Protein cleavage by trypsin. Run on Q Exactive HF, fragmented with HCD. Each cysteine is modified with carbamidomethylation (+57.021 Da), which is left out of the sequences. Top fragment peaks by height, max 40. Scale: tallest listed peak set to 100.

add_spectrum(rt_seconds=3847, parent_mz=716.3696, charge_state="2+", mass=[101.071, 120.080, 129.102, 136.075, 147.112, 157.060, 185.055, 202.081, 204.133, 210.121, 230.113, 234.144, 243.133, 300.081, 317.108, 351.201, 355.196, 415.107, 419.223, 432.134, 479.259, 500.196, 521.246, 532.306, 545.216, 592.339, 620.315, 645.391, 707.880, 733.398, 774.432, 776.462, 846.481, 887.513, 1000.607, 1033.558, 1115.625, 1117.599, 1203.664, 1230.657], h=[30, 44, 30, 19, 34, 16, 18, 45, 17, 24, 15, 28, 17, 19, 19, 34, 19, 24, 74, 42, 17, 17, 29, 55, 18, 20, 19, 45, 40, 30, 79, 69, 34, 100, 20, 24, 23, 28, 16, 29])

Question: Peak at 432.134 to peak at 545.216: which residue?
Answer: With a residue mass of 113.084, leucine or isoleucine (L/I) matches the gap of 113.082.

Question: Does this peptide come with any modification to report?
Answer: No reportable modification.

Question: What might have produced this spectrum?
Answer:
* SNDDLLEILGQSK | 0.99

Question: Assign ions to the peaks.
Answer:
* 887.513 = y8
* 774.432 = y7
* 419.223 = y4
* 532.306 = y5
* 645.391 = y6
* 202.081 = b2
* 432.134 = b4
* 147.112 = y1
* 129.102 = y1-H2O
* 101.071 = imm Q
* 1230.657 = y11
* 234.144 = y2
* 415.107 = b4-NH3
* 1115.625 = y10
* 1000.607 = y9
* 317.108 = b3
* 300.081 = b3-NH3
* 545.216 = b5
* 185.055 = b2-NH3
* 243.133 = LE internal

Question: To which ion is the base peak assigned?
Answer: The signal at m/z 887.513 corresponds to y8, namely the last 8 residues (LEILGQSK), charge 1+.

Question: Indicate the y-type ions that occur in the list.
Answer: y1, y2, y4, y5, y6, y7, y8, y9, y10 and y11.

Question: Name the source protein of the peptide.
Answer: Dynein heavy chain 2, axonemal-like (LOC116301988, A0A6P8IJY6, Actinia tenebrosa), residues 1610 to 1622.

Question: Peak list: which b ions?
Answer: b2, b3, b4 and b5.